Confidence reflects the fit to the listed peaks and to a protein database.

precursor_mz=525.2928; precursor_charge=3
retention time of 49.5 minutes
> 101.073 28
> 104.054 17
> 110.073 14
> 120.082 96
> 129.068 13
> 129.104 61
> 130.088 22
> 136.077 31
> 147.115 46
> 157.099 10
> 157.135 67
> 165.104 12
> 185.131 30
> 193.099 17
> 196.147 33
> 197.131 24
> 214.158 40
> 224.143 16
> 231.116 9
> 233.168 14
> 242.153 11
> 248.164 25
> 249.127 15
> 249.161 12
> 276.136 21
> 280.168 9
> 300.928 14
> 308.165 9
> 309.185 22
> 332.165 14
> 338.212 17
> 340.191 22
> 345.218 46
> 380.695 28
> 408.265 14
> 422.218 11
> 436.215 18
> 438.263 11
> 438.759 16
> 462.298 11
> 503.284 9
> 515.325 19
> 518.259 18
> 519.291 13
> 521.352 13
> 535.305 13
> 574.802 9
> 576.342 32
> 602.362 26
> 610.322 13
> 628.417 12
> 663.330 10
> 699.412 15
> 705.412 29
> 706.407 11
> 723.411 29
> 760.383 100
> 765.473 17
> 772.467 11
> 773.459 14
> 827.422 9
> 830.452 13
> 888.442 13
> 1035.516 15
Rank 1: QIIAIFQPHTYSR (0.99)
Modified residues: none; Elemental formula: C73H112N20O19; Mass error: +9.7 ppm; Bonds covered: 8 of 12; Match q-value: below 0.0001; Measured neutral mass: 1572.857 Da; Residues whose order the peaks leave open: H9-R13
Fragment assignments: 101.073 [a1], 110.073 [imm. H], 120.082 [imm. F], 136.077 [imm. Y], 214.158 [a2], 224.143 [b2-18], 242.153 [b2], 332.165 [y5^2], 338.212 [b3-17], 380.695 [y6^2], 408.265 [b4-18], 436.215 [y7-17^2], 518.259 [y8^2], 519.291 [precursor-18^3], 521.352 [b5-18], 574.802 [y9^2], 610.322 [y10^2], 663.330 [y5], 723.411 [y12^2], 760.383 [y6], 888.442 [y7], 1035.516 [y8]

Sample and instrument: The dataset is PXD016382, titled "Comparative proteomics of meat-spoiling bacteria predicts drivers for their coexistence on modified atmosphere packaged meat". Conditions of this sample: material: bacterial cells; medium: meat simulation medium; time: exponential growth phase. The digestion used trypsin. Fragmentation: HCD; instrument: Q Exactive HF-X.